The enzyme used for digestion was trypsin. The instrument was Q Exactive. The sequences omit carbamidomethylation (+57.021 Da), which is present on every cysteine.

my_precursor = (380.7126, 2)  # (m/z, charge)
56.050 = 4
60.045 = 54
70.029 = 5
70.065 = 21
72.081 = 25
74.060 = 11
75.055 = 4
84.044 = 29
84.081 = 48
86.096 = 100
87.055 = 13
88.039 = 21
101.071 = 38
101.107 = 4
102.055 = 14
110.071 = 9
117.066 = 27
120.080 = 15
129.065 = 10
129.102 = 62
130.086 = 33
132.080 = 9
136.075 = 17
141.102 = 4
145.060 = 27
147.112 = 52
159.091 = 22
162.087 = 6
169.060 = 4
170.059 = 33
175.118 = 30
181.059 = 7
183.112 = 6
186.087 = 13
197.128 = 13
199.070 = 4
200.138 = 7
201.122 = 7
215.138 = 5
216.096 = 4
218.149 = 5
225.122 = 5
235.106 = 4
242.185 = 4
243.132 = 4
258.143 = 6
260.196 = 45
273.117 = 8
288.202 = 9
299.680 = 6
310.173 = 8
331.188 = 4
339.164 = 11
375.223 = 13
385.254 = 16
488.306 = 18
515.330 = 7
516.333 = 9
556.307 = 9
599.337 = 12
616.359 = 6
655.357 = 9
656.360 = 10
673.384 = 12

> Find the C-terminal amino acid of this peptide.
K, lysine.

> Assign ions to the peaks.
147.112 y1, 260.196 y2, 375.223 y3, 488.306 y4, 616.359 y5, 673.384 y6, 145.060 b2, 273.117 b3, 129.102 y1-H2O, 130.086 y1-NH3, 242.185 y2-H2O, 599.337 y5-NH3, 299.680 y5-H2O²⁺, 656.360 y6-NH3, 60.045 a1, 117.066 a2, 84.044 immonium Q-NH3, 84.081 immonium K-NH3, 86.096 immonium L/I, 88.039 immonium D, 101.071 immonium Q, 101.107 immonium K

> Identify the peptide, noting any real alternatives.
SGQLDLK
Estimated probability: 99%
Other possibilities: none in contention

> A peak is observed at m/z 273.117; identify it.
The peak at m/z 273.117 comes from b3, that is, the first 3 residues (SGQ), charge 1+.

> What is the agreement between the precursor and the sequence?
Calculated m/z: 380.7136; error: -2.7 ppm.

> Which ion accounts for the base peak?
m/z 86.096 is due to immonium L/I, that is, the immonium ion of leucine or isoleucine.

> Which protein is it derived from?
MYO1 (MEDL_47296, A0A8S3TTT4), residues 357 to 363 (shared; other genes: 1).